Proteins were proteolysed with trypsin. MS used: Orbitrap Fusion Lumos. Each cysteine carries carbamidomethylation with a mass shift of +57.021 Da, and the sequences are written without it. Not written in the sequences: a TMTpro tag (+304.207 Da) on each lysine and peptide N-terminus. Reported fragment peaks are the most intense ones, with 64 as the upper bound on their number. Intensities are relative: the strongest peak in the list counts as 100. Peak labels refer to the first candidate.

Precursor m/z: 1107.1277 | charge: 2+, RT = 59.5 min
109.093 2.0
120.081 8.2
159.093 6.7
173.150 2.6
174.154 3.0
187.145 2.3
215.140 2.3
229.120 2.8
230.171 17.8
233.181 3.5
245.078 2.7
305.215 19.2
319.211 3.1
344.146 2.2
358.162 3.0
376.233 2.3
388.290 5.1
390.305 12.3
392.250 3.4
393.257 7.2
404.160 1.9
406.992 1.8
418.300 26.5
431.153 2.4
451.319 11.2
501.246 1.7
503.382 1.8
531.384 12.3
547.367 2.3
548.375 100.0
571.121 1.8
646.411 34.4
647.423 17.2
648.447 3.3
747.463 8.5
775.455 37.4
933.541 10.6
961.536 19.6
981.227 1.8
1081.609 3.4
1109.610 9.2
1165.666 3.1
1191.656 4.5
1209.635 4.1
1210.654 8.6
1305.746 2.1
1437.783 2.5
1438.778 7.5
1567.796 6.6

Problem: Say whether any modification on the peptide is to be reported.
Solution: None to report.

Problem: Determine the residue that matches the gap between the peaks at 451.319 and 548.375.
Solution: The observed gap, 97.056, agrees with the residue mass of proline (P), 97.053.

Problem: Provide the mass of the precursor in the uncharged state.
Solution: Evaluating 2 × (m/z − 1.00728) gives 2212.241 Da.

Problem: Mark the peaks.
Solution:
451.319: y1
548.375: y2
418.300: b1
531.384: b2
646.411: b3
775.455: b4
961.536: b5
390.305: a1
747.463: a4
933.541: a5
187.145: int TL-CO
215.140: int TL
229.120: int LD
245.078: int DE
344.146: int DEV
358.162: int LDE
120.081: F immonium
159.093: W immonium
305.215: tag ion

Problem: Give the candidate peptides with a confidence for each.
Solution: LLDEWFTLDEVPK (very strong, 99%)

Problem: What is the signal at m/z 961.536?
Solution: m/z 961.536, ion b5, the first 5 residues (LLDEW), charge 1+.

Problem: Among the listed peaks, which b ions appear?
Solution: b1, b2, b3, b4 and b5.

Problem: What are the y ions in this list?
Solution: y1 and y2.

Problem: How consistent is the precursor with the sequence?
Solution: By calculation the m/z is 1107.1211, which means an error of +6.0 ppm.